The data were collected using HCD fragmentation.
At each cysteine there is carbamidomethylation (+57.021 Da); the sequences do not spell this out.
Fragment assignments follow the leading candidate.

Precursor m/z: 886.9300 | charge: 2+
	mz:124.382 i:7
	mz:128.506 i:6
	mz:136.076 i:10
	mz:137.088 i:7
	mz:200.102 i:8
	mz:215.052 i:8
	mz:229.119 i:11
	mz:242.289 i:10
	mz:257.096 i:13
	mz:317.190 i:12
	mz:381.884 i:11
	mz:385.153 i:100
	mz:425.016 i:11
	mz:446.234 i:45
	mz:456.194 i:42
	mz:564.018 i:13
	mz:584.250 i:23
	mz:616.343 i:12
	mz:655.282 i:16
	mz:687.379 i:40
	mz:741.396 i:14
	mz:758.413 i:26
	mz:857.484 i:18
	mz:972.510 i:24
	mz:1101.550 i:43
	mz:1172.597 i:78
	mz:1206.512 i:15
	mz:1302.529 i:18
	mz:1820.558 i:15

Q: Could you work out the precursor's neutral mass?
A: Applying (m/z − 1.00728) × 2 yields 1771.845 Da.

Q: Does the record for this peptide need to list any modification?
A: None to report.

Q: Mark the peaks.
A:
200.102 → int. QA
229.119 → int. VE
317.190 → y_3
385.153 → b_3-17
446.234 → y_4
456.194 → b_4-17
584.250 → b_5-17
616.343 → y_6
655.282 → b_6-17
687.379 → y_7
741.396 → y_8-17
758.413 → y_8
857.484 → y_9
972.510 → y_10
1101.550 → y_11
1172.597 → y_12

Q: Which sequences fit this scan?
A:
  CLQAQAEDVAAAVEAAR 99%